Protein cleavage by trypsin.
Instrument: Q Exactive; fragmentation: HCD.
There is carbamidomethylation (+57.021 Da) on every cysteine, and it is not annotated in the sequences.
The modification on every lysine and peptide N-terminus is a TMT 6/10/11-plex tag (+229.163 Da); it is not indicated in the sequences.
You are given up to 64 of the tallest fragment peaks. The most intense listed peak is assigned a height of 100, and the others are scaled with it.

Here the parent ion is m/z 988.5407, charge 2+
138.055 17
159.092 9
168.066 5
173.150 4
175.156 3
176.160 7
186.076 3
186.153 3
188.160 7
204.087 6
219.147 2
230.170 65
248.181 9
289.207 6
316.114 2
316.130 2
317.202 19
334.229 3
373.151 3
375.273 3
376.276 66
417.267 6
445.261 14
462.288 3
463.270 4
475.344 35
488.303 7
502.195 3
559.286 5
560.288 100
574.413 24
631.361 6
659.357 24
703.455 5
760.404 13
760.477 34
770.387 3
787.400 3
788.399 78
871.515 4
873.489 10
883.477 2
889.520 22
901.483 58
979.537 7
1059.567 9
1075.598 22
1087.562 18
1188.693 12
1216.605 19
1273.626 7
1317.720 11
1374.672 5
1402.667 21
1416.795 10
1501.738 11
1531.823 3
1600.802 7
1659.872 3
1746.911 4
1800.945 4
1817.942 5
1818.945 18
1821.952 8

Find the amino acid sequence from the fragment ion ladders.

Neutral mass 1975.067 Da (precursor m/z 988.5407, 2+).

The y ladder begins at 19.018 (water plus a proton) and is read from the C-terminus:
y1 376.276: +357.258 = K(+229.16)
y2 475.344: +99.068 = V
y3 574.413: +99.069 = V
y4 703.455: +129.042 = E
y5 760.477: +57.022 = G
y6 889.520: +129.043 = E
y7 1075.598: +186.078 = W
y8 1188.693: +113.095 = L/I
y9 1317.720: +129.027 = E
y10 1416.795: +99.075 = V
y11 1531.823: +115.028 = D
y12 1659.872: +128.049 = Q
Remaining mass between the last y ion and MH+: 316.20 = S with the terminal +229.16

Beginning at a proton (1.007), read the b ions from the N-terminus:
b1 317.202: +316.195 = S with the terminal +229.16
b2 445.261: +128.059 = Q
b3 560.288: +115.027 = D
b4 659.357: +99.069 = V
b5 788.399: +129.042 = E
b6 901.483: +113.084 = L/I
b7 1087.562: +186.079 = W
b8 1216.605: +129.043 = E
b9 1273.626: +57.021 = G
b10 1402.667: +129.041 = E
b11 1501.738: +99.071 = V
b12 1600.802: +99.064 = V
Going from the last b ion to the whole peptide (MH+ minus water): 357.26 = K(+229.16)

With a calculated mass of 1975.067 Da, SQDVELWEGEVVK is the matched peptide. Note that the steps do not separate L from I.

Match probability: 0.99
Fragment annotation: imm W 159.092 | intact tag 230.170 | a1+ 289.207 | internal EGE 316.114 | internal WE 316.130 | b1+ 317.202 | internal WEG 373.151 | y1+ 376.276 | a2+ 417.267 | b2+ 445.261 | y2+ 475.344 | internal WEGE 502.195 | b3+ 560.288 | y3+ 574.413 | a4+ 631.361 | b4+ 659.357 | y4+ 703.455 | a5+ 760.404 | y5+ 760.477 | b5-H2O+ 770.387 | b5+ 788.399 | y6-H2O+ 871.515 | a6+ 873.489 | b6-H2O+ 883.477 | y6+ 889.520 | b6+ 901.483 | precursor-H2O++ 979.537 | a7+ 1059.567 | y7+ 1075.598 | b7+ 1087.562 | y8+ 1188.693 | b8+ 1216.605 | b9+ 1273.626 | y9+ 1317.720 | a10+ 1374.672 | b10+ 1402.667 | y10+ 1416.795 | b11+ 1501.738 | y11+ 1531.823 | b12+ 1600.802 | y12+ 1659.872